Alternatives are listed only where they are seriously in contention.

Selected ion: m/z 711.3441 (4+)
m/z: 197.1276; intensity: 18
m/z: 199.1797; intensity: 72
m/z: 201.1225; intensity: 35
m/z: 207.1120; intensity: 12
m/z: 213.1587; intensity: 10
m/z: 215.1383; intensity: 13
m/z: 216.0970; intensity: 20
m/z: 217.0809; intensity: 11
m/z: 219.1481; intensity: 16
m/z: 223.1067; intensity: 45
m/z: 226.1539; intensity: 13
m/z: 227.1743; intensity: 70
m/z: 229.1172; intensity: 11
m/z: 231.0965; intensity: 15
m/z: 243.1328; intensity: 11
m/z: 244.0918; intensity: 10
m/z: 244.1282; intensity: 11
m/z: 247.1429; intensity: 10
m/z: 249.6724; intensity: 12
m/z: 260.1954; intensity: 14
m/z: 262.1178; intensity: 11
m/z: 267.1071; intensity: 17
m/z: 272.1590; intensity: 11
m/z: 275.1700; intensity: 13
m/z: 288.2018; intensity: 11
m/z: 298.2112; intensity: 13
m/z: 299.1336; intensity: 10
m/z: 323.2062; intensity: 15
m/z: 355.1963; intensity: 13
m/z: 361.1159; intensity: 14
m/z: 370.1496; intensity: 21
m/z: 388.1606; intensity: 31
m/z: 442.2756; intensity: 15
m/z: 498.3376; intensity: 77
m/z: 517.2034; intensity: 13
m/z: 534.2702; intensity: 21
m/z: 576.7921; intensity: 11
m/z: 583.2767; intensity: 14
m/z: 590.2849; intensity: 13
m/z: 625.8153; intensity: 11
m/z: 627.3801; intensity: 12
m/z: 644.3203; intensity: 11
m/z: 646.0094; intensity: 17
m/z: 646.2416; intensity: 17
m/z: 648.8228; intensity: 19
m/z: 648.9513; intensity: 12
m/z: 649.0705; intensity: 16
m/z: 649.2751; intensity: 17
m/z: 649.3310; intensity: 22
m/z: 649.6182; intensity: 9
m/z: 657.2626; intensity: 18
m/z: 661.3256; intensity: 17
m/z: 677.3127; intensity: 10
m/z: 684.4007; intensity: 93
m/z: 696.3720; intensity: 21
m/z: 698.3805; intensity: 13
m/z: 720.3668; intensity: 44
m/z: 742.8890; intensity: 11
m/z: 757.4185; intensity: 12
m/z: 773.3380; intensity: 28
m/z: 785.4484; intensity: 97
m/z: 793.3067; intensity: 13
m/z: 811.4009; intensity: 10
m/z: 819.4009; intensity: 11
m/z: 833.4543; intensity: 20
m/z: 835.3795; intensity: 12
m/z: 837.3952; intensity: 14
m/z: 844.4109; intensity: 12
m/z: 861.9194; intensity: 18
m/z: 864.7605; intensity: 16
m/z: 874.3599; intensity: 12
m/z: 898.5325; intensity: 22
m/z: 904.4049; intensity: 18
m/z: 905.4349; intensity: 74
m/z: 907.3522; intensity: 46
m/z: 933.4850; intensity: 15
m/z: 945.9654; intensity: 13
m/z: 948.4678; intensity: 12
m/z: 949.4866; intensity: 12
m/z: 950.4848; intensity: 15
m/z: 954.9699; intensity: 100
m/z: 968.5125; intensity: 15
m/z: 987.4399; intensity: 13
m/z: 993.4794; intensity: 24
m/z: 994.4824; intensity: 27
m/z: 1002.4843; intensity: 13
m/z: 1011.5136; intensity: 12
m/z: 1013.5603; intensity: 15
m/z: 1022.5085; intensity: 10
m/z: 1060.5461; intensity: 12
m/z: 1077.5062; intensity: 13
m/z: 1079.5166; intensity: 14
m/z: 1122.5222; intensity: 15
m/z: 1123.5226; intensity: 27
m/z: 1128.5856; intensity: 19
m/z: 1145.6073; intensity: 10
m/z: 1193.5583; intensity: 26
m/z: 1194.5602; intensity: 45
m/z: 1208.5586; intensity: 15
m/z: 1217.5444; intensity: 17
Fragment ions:
ion	m/z
y2	288.2018
y4	498.3376
y4++	249.6724
y5	627.3801
y6	684.4007
y7	785.4484
y8	898.5325
y9	1013.5603
y10	1128.5856
y13++	742.8890
y17++	968.5125
y17+++	646.0094
y22+++	864.7605
y22++++	648.8228
b3	388.1606
b4	517.2034
b5	646.2416
b6	793.3067
b7	907.3522
b16+++	648.9513
b3-H2O	370.1496
a2	223.1067
internal-LTG	272.1590
internal-PPK	323.2062
internal-PKE	355.1963
y22++++ isotope	649.0705
Top candidate: SYHEEFNPPKEPMKDDLTGEPLIR (confidence 0.90)
PTMs: none | Elemental formula: C126H192N32O41S | Monoisotopic mass: 2841.3643 Da | Explained intensity: 33% | From protein: Adenylate kinase 2, mitochondrial (AK2, A0A671XBJ9) | Residues: 153-176 | Taxon: Sparus aurata | Order taken from the database: S1-Y2, P8-E11, P12-K14, P21-L22, I23-R24

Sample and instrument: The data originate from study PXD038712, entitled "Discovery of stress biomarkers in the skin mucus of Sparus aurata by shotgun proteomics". This one is from Sparus aurata. Recorded for this sample: material: skin mucus; treatment: hypoxia. Digestion enzyme: trypsin. The instrument used was Q Exactive.